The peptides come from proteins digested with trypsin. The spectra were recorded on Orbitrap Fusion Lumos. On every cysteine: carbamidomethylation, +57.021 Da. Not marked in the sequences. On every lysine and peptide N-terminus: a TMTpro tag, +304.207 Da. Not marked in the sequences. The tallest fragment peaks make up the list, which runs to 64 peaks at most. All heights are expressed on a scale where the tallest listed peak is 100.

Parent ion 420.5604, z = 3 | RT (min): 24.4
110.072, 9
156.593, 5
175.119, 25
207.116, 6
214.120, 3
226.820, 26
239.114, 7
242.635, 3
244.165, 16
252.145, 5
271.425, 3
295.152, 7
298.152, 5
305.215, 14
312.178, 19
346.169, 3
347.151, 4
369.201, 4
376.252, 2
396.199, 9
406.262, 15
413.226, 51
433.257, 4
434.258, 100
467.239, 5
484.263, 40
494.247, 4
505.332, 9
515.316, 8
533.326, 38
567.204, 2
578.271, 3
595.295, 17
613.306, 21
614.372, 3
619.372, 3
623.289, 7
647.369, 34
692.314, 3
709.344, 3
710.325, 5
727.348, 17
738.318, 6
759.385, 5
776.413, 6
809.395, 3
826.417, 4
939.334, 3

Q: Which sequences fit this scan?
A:
1. EVNEATHR - confident, 99%

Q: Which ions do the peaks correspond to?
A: 434.258 [b1] | 413.226 [y3] | 484.263 [y4] | 533.326 [b2] | 647.369 [b3] | 175.119 [y1] | 613.306 [y5] | 312.178 [y2] | 595.295 [y5-H2O] | 727.348 [y6] | 406.262 [a1] | 305.215 [intact tag] | 110.072 [H immonium] | 505.332 [a2] | 396.199 [y3-NH3] | 515.316 [b2-H2O] | 295.152 [y2-NH3] | 239.114 [TH internal] | 776.413 [b4] | 207.116 [y3++] | 710.325 [y6-NH3] | 156.593 [y2++] | 298.152 [y5-H2O++] | 467.239 [y4-NH3] | 759.385 [b4-NH3] | 826.417 [y7] | 242.635 [y4++] | 619.372 [a3] | 809.395 [y7-NH3] | 214.120 [VN internal] | 709.344 [y6-H2O]

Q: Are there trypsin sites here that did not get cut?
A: Zero.